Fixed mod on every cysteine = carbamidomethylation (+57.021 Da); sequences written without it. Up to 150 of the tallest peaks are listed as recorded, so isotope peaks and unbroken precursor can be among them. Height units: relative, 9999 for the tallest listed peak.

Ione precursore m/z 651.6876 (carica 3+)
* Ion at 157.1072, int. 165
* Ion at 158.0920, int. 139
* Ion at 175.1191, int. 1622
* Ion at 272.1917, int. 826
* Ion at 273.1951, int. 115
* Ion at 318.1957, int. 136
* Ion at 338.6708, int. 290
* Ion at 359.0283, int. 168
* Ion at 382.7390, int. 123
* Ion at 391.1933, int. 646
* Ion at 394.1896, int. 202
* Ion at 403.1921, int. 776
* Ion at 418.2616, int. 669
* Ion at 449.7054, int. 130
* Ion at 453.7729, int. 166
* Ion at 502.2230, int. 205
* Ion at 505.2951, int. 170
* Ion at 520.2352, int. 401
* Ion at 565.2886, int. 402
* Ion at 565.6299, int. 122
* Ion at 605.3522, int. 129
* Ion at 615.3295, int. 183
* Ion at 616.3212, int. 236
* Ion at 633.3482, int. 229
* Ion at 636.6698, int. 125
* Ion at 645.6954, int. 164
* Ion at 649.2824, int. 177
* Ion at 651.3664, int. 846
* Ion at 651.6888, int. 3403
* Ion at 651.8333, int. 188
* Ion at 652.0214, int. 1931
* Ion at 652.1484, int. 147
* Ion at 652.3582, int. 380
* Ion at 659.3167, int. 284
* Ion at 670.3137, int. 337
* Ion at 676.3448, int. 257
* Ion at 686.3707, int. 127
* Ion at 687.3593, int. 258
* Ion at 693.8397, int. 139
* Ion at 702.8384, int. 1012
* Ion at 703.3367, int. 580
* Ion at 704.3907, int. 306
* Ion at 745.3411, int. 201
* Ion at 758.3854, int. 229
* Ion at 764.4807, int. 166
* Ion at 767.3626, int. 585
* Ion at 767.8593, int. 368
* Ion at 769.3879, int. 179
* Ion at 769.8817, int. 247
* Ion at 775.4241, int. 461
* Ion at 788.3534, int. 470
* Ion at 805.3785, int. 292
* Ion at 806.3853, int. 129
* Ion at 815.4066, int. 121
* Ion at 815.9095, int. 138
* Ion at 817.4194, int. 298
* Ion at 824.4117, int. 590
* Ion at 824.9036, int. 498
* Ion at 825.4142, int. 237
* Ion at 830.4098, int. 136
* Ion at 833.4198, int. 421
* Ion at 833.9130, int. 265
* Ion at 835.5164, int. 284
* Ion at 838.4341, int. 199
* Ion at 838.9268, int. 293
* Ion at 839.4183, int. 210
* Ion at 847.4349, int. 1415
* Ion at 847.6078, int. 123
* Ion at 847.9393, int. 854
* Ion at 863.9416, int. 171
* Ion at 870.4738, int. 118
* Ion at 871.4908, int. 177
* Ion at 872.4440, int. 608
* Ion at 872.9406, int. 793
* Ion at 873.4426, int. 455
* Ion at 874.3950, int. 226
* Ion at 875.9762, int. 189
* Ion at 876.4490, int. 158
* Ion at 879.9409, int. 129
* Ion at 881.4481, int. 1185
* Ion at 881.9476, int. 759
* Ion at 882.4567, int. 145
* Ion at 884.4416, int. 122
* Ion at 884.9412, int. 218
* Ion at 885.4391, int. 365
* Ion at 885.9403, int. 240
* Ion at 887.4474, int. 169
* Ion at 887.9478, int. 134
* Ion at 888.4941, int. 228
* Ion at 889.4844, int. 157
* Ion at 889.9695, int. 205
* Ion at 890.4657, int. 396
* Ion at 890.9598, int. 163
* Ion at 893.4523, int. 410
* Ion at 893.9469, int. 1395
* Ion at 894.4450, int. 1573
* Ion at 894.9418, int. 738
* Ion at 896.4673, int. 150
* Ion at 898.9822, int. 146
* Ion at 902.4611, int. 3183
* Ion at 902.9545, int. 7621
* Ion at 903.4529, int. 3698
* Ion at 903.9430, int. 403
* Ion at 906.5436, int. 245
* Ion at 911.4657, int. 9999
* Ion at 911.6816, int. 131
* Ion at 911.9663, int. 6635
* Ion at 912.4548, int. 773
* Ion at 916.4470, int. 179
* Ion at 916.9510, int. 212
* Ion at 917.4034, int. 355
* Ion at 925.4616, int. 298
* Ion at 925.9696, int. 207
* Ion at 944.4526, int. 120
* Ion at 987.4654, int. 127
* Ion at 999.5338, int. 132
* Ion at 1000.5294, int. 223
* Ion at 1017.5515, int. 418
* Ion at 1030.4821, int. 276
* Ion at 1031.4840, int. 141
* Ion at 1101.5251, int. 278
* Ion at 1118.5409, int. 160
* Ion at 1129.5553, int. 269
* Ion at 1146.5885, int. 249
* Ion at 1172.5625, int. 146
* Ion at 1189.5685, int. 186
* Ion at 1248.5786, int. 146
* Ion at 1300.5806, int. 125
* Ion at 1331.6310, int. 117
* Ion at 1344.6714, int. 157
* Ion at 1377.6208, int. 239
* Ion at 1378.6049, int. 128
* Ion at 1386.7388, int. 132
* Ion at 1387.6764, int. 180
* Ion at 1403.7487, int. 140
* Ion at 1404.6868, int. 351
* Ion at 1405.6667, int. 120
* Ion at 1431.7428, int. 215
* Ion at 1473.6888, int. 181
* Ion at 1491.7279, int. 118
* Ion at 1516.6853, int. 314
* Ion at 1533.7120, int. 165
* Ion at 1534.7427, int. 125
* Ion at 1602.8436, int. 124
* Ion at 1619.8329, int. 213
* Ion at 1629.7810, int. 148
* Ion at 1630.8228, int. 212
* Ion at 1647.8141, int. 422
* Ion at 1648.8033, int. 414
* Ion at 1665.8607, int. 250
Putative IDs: {"(me2+4)-VQK(me2+4)ESQAALEERESER": "probable"}
Chemical formula: C80H129[2H]8N25O31
Calculated mass: 1952.0414 Da
Precursor mass error: -0.2 ppm
From protein: Protein O-GlcNAcase (Oga, Q9EQQ9)
Residues: 2-17
Taxon: Mus musculus
Order not shown by the fragments: L9-E10, S14-E15
Matched peaks:
y1-H2O: 157.1072
y1-NH3: 158.0920
y1: 175.1191
y5^2+: 338.6708
b6^2+: 382.7390
y3: 391.1933
y6-H2O^2+: 394.1896
y6^2+: 403.1921
b7^2+: 418.2616
b8^2+: 453.7729
y4-H2O: 502.2230
int. QK(me2+4)ES: 505.2951
y4: 520.2352
y14^3+: 565.2886
precursor^3+: 651.6888
precursor^3+ 13C: 652.0214
precursor^3+ 13C2: 652.3582
y11^2+: 659.3167
y5: 676.3448
y12-H2O^2+: 693.8397
y12^2+: 702.8384
y12^2+ 13C: 703.3367
b6: 764.4807
y13^2+: 767.3626
y13^2+ 13C: 767.8593
y6-NH3: 788.3534
y6: 805.3785
y6 13C: 806.3853
b7: 835.5164
y14-H2O^2+: 838.4341
y14-NH3^2+: 838.9268
y14^2+: 847.4349
y14^2+ 13C: 847.9393
b15-NH3^2+: 881.4481
b15-NH3^2+ 13C: 881.9476
b15-NH3^2+ 13C2: 882.4567
b15^2+: 889.9695
b15^2+ 13C: 890.4657
b15^2+ 13C2: 890.9598
y15-H2O^2+: 902.4611
y15-NH3^2+: 902.9545
y15-NH3^2+ 13C: 903.4529
b8: 906.5436
y15^2+: 911.4657
y15^2+ 13C: 911.9663
y7-NH3: 917.4034
y8-NH3: 1030.4821
y8-NH3 13C: 1031.4840
y9-NH3: 1101.5251
y9: 1118.5409
y10-NH3: 1172.5625
y10: 1189.5685
y12: 1404.6868
y13-NH3: 1516.6853
y13: 1533.7120

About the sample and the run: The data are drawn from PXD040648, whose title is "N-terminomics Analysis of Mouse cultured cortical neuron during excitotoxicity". The sample derives from Mus musculus. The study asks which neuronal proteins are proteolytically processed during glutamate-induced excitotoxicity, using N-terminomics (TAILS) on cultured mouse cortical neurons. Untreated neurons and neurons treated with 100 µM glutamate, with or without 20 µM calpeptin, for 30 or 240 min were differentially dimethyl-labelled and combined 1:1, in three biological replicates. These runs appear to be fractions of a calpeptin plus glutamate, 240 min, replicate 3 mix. Sample details: strain: C57BL/6; material: primary cortical neurons (embryonic, 7 days in vitro); medium: neurobasal medium with B27; extract: N-terminal peptide enrichment (TAILS); fraction: fraction 2. Protein digestion was performed with trypsin. Instrument: LTQ Orbitrap (fragmentation by HCD).